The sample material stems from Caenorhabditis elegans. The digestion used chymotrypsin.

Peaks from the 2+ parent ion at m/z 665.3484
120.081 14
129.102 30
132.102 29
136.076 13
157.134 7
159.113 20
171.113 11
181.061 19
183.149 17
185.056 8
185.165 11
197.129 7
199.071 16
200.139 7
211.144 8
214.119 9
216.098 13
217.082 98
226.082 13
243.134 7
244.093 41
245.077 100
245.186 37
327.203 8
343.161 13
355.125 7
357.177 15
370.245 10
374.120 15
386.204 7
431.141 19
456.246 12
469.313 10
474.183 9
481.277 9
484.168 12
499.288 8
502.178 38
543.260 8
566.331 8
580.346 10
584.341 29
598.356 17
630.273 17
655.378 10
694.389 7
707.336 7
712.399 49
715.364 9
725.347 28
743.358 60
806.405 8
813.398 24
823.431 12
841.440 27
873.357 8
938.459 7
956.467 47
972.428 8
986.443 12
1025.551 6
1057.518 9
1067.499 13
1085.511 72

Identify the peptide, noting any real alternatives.
DEEGAKIVNELL
Reliability: almost certain, 99%

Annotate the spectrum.
b2 (245.077), a2 (217.082), b10 (1085.511), b7 (743.358), b9 (956.467), int(NE) (244.093), b5 (502.178), y2 (245.186), y1 (132.102), b7-H2O (725.347), b4 (431.141), b6 (630.273), int(NEL) (357.177), b3 (374.120), b10-H2O (1067.499), int(NE-CO) (216.098), int(VNE) (343.161), int(NE-H2O) (226.082), b5-H2O (484.168), int(IVNE) (456.246), int(GAKI) (370.245), a7 (715.364), a10 (1057.518), int(VN) (214.119), a5 (474.183), b10++ (543.260), int(IVN) (327.203), int(AK) (200.139), b9-H2O (938.459), int(EGAK) (386.204), int(EL) (243.134)

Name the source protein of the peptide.
Probable phosphoglycerate kinase (pgk-1, P91427), residues 258 to 269.